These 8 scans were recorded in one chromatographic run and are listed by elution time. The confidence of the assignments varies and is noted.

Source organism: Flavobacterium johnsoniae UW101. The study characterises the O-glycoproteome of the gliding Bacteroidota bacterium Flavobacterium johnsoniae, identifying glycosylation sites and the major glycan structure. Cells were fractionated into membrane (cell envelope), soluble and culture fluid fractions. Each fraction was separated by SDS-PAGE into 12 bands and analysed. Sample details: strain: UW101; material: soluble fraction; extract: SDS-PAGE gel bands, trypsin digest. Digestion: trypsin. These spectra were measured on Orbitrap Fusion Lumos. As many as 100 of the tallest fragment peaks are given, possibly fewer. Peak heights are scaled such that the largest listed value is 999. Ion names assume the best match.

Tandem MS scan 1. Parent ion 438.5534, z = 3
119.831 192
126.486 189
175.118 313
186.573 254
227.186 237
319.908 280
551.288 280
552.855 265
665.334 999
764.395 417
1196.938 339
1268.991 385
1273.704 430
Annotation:
mz,ion
175.118,y1
551.288,y4
665.334,y5
764.395,y6
Candidates:
1. KM(ox)HHVNYVNR (prob. 90%)
Modified residues: oxidation on M2; Molecular formula: C56H88N20O15S

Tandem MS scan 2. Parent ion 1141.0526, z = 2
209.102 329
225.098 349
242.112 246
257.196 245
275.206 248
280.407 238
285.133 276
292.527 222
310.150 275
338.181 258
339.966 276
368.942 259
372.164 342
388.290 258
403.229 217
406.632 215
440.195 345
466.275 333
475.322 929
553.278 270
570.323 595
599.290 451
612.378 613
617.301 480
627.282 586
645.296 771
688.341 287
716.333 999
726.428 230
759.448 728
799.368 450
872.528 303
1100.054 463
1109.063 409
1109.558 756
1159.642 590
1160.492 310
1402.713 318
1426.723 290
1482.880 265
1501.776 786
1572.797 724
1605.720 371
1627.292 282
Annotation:
mz,ion
242.112,b3-H2O
257.196,y2-H2O
275.206,y2
310.150,THA internal
338.181,HSL internal
372.164,FHS internal
388.290,y3
466.275,HSLK internal
475.322,y4
612.378,y5
617.301,a6
627.282,b6-H2O
645.296,b6
688.341,a7
716.333,b7
759.448,y6
799.368,b8-CH4SO
872.528,y7
1159.642,y10
1501.776,y13-CH4SO
1605.720,b15-CH4SO
Candidates:
1. ATSFTHAM(ox)QMGTEIFHSLKK (prob. 65%)
2. ATSFTHAMQM(ox)GTEIFHSLKK (prob. 25%)
The peaks do not settle the modification site.

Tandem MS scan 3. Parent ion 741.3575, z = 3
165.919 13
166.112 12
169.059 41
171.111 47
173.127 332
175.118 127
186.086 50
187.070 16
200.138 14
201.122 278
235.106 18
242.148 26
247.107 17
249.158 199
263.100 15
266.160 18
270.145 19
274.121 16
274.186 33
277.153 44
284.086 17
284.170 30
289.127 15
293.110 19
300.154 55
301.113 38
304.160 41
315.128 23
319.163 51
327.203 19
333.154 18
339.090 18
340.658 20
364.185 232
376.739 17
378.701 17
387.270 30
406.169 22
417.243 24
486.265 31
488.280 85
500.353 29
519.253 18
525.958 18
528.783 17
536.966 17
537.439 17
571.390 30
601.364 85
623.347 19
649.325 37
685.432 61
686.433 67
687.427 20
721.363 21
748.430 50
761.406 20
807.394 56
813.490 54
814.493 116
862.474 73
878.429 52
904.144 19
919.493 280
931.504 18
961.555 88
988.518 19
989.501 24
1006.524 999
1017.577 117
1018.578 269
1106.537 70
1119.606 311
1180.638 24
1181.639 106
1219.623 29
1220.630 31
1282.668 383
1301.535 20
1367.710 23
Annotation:
mz,ion
169.059,b2-NH3
186.086,b2
266.160,y2-H2O
284.086,b3-NH3
284.170,y2
301.113,b3
486.265,y4
649.325,y5
807.394,y7
878.429,y8
1106.537,y10
1219.623,y11
1220.630,y11 M+1
Candidates:
1. GQDFNAELQLDLASAYTTHK (prob. 90%)
Modified residues: none; Molecular formula: C97H148N26O34
Likely also present: TVYISGNFIAIER, charge 2, m/z 741.90; its peaks: y1 175.118, b2 201.122, y2 304.160, b3 364.185, y3 417.243, y4 488.280, y5 601.364, y6 748.430, y7 862.474, y8 919.493, y9 1006.524, y10 1119.606, y11 1282.668

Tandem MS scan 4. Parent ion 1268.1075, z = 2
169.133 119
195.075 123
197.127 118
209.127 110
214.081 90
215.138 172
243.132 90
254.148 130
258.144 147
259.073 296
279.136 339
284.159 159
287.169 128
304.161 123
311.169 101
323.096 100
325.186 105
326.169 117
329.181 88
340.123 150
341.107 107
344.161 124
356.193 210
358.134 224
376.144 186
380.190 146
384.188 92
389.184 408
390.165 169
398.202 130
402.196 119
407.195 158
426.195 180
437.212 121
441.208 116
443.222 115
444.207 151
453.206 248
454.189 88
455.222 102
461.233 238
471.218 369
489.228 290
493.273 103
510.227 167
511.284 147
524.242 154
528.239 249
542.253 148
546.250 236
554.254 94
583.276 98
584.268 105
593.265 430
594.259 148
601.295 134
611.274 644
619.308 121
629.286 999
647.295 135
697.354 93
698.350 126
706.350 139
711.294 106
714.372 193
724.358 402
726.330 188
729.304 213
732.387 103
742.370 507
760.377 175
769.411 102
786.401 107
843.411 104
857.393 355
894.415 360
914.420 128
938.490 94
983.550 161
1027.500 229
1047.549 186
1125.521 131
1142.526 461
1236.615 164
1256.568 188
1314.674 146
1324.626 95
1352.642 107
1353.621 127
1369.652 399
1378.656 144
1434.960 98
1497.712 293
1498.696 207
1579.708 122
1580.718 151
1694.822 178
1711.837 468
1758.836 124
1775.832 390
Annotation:
mz,ion
214.081,b3-H2O
215.138,y2-CH4SO
258.144,SGL internal
279.136,y2
284.159,PVS internal
329.181,GLGT internal
356.193,NIQ internal
358.134,b5-H2O
376.144,b5
389.184,y3-H2O
390.165,y3-NH3
407.195,y3
461.233,a6
471.218,b6-H2O
489.228,b6
528.239,b7-H2O
546.250,b7
629.286,b8-H2O
647.295,b8
732.387,a9
742.370,b9-H2O
760.377,b9
938.490,b11-H2O
983.550,y9-CH4SO
1047.549,y9
1579.708,y14
1580.718,y14 M+1
1711.837,y16-CH4SO
1758.836,y16-NH3
1775.832,y16
Candidates:
1. SSGSGLGTIPVSDTNDKGLDNIQM(ox)L (prob. 90%)
Modified residues: oxidation on M24; Molecular formula: C104H175N29O42S

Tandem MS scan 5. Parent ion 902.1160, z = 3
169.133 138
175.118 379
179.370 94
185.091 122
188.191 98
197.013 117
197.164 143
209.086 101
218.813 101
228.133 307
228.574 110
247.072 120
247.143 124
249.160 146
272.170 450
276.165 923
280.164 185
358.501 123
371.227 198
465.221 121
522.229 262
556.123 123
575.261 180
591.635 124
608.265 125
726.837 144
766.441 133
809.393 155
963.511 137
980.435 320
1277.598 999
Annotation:
mz,ion
175.118,y1
185.091,PS internal
247.072,DM internal
276.165,y2
371.227,b3
522.229,y4
980.435,y8
1277.598,y11
Candidates:
1. KIEIYKDNFYIPSLTEIDMDTR (prob. 90%)
Modified residues: none; Molecular formula: C122H190N28O39S

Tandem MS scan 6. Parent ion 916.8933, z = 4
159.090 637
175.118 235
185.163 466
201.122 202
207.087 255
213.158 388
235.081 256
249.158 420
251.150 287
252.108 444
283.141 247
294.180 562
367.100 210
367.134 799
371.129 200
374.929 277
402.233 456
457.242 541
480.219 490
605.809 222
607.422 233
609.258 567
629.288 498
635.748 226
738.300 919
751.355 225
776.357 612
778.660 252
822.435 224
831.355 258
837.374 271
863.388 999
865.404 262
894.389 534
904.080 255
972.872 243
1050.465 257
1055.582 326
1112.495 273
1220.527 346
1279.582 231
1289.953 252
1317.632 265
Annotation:
mz,ion
159.090,imm. W
235.081,b2-NH3
252.108,b2
294.180,y2
367.134,b3
457.242,y3
480.219,b4
609.258,b5
629.288,y5
738.300,b6
776.357,y6
837.374,b7
863.388,y7
894.389,b8
1220.527,y10
Candidates:
1. HNDLEEVGIDTYHHTM(ox)FEM(ox)LGNWSFGDYFK (prob. 90%)
Modified residues: oxidation on M16 and oxidation on M19; Molecular formula: C165H226N40O52S2

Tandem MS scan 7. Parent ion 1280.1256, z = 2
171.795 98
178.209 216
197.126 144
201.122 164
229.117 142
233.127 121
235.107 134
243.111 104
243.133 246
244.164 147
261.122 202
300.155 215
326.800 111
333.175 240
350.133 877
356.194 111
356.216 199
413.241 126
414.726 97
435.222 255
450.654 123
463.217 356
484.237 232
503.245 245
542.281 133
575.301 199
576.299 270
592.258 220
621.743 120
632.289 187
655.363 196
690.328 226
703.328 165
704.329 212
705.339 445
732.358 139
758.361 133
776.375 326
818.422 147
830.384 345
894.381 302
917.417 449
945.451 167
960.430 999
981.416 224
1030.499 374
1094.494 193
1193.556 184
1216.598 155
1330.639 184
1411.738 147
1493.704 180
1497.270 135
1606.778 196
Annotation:
mz,ion
235.107,b2
300.155,ADI internal
333.175,y3
350.133,b3
356.216,IIE internal
435.222,a4
463.217,b4
575.301,y5
576.299,b5
632.289,y12-NH3 2+
690.328,y6
705.339,b6
818.422,b7
830.384,y8-CH4SO
894.381,y8
917.417,y9-CH4SO
981.416,y9
1030.499,y10-CH4SO
1094.494,y10
1193.556,y11
1216.598,y12-CH4SO
1330.639,y13-CH4SO
1493.704,y14-CH4SO
1606.778,y15-CH4SO
Candidates:
1. YADIIELALYNSVLSGM(ox)DLEGEK (prob. 99%)
Modified residues: oxidation on M17; Molecular formula: C113H179N25O40S

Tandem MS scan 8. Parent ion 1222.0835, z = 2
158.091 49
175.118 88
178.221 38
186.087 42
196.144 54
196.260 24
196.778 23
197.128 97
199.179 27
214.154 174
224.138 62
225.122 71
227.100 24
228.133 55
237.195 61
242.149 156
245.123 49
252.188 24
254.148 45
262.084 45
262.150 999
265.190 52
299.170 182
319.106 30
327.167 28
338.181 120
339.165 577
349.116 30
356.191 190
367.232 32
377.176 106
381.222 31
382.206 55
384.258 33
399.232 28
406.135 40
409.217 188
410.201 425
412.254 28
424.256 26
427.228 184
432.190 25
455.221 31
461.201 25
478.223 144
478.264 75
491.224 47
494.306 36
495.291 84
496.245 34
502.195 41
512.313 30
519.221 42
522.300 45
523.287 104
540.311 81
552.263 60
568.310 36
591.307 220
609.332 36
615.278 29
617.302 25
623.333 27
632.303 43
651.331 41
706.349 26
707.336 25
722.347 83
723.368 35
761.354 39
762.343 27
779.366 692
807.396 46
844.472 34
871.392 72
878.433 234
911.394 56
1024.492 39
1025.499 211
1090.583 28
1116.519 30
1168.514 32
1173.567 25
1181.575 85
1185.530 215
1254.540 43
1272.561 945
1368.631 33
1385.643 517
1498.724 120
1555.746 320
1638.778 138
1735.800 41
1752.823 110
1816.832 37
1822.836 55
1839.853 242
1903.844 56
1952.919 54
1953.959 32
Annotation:
mz,ion
158.091,y1-NH3
175.118,y1
186.087,NA internal
214.154,a2
224.138,b2-H2O
225.122,b2-NH3
228.133,LN internal
242.149,b2
245.123,y2-NH3
262.084,NM(ox) internal
262.150,y2
299.170,LNA internal
319.106,NM(ox)G internal
338.181,b3-H2O
339.165,b3-NH3
349.116,SNM(ox) internal
356.191,b3
377.176,y3
399.232,a4
406.135,SNM(ox)G internal
409.217,b4-H2O
410.201,b4-NH3
412.254,LNAL internal
427.228,b4
432.190,NM(ox)GL internal
461.201,y4-NH3
478.223,y4
512.313,a5
522.300,b5-H2O
523.287,b5-NH3
540.311,b5
591.307,y5
609.332,b6-H2O
722.347,y6
723.368,b7-H2O
761.354,y7-H2O
762.343,y7-NH3
779.366,y7
871.392,b8-NH3
878.433,y8
1025.499,y9
1168.514,y10-NH3
1185.530,y10
1254.540,y11-H2O
1272.561,y11
1368.631,y12-NH3
1385.643,y12
1498.724,y13
1555.746,y14
1638.778,y15-CH4SO
1752.823,y16-CH4SO
1816.832,y16
1839.853,y17-CH4SO
1903.844,y17
Candidates:
1. QLNALSNM(ox)GLISC(cam)FVGMLTDSR (prob. 99%)
Modified residues: oxidation on M8 and carbamidomethylation on C13; Molecular formula: C102H171N29O34S3